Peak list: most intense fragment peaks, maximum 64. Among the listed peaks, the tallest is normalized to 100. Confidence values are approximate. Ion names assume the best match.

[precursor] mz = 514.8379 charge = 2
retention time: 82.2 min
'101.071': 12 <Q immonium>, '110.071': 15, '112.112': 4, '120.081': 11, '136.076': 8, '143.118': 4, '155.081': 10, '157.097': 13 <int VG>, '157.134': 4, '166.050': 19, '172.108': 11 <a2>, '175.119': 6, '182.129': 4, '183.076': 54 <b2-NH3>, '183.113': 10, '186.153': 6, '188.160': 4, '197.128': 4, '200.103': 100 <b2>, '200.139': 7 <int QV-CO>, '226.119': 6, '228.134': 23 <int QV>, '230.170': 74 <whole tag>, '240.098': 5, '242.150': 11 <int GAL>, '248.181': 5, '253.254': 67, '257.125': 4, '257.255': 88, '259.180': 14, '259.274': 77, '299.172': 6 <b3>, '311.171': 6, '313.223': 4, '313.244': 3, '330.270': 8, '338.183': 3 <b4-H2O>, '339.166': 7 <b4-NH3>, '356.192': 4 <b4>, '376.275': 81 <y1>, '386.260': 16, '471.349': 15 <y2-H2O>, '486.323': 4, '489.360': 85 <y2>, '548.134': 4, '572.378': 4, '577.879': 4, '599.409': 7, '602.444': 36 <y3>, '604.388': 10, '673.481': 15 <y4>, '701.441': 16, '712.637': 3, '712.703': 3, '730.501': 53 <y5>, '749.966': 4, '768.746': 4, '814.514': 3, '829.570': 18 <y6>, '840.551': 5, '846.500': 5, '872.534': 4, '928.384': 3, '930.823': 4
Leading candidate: AQVGALLK(tmt) 0.99
Mods: a TMT 6/10/11-plex tag on K8; Chemical formula: C44[13C]4H86N11[15N]O12; Share of listed intensity explained: 56%; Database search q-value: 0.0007; Residues whose order the peaks leave open: A1-Q2

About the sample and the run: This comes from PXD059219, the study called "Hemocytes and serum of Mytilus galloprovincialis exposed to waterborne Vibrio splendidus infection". The analysed material came from Mytilus galloprovincialis. Sample conditions: run type: fraction series; material: hemocytes; tmt mix: 5 control and 5 Vibrio splendidus infected pools; fraction: high pH fraction 5. Enzyme: trypsin. Mass spectrometer used: LTQ Orbitrap Elite.